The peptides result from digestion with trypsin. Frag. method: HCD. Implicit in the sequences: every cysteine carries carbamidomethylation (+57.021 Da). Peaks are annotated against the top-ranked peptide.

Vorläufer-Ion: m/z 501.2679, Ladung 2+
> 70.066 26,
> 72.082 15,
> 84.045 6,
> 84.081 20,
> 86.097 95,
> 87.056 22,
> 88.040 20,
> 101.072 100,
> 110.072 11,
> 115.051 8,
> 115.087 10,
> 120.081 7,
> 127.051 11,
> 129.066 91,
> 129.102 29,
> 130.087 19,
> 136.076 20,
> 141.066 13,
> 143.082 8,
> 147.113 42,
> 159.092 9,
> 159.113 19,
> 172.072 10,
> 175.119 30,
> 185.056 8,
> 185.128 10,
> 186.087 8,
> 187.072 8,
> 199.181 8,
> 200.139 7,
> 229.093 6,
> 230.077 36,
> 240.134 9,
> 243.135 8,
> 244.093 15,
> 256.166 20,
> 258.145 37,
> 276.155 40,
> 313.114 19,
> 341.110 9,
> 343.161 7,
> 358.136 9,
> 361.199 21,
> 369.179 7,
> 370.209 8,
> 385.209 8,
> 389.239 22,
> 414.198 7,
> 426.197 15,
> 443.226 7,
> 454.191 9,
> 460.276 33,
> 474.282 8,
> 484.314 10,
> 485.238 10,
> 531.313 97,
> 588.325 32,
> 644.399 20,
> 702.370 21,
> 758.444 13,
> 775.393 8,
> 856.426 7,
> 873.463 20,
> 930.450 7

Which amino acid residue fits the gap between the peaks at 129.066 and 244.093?
Spacing 115.027 -> aspartate (D), residue mass 115.027.

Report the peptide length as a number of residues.
Peptide length = 10 residues.

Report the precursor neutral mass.
The expression (m/z − 1.00728) × 2 evaluates to 1000.521 Da.

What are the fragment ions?
147.113: y1 +K
276.155: y2 +E
389.239: y3 +I
460.276: y4 +A
531.313: y5 +A
644.399: y6 +I
758.444: y7 +N
873.463: y8 +D
129.066: b2 +GA
244.093: b3 +D
358.136: b4 +N
129.102: y1-H2O
130.087: y1-NH3
258.145: y2-H2O
341.110: b4-NH3
454.191: b5-NH3
101.072: a2
115.087: internal AA-CO
143.082: internal AA
185.128: internal IA
187.072: internal AD
230.077: internal DN
243.135: internal IE
256.166: internal IAA
343.161: internal DNI
370.209: internal NIAA
385.209: internal AAIE
414.198: internal ADNI
84.045: E-H2O immonium
84.081: K-NH3 immonium
86.097: L/I immonium
87.056: N immonium
88.040: D immonium

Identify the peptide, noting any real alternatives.
  GADNIAAIEK (very high)

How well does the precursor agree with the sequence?
The error is +2.3 ppm, given a calculated m/z of 501.2667.

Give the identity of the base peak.
The peak at m/z 101.072 is a2: the first 2 residues (GA), charge 1+, minus CO.